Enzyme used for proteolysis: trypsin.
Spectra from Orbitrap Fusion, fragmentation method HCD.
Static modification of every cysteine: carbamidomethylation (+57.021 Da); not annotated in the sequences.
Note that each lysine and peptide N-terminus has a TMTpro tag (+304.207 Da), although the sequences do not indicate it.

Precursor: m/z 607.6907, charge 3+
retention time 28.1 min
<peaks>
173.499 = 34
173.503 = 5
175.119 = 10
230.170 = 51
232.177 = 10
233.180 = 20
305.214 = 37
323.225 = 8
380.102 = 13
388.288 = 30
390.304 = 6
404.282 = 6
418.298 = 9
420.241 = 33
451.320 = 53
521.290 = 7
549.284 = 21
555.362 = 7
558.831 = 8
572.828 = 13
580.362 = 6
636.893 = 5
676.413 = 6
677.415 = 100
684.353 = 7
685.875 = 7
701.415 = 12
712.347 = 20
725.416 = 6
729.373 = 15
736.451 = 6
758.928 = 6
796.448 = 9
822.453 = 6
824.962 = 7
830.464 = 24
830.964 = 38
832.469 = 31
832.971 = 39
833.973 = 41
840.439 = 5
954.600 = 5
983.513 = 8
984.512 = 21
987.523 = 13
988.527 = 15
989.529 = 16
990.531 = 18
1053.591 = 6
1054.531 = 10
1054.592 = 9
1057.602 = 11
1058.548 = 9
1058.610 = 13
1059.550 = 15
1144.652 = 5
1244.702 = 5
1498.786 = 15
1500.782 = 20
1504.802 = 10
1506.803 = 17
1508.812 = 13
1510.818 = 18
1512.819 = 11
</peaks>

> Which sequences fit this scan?
1) DEYKPEK (prob. 99%)

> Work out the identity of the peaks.
451.32 y(1), 580.36 y(2), 677.42 y(3), 555.36 y(4) 2+, 636.89 y(5) 2+, 701.42 y(6) 2+, 420.24 b(1), 549.28 b(2), 712.35 b(3), 1144.65 b(4), 572.83 b(4) 2+, 685.88 b(6) 2+, 521.29 a(2), 684.35 a(3), 725.42 internal-EYK, 305.21 cleaved tag

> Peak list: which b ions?
b1, b2, b3, b4 and b6.

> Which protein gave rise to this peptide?
Pleckstrin and Sec7 domain containing 3 (Psd3, A0A8I5Y8H6), residues 1077 to 1083.

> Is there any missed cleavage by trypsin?
No missed cleavages.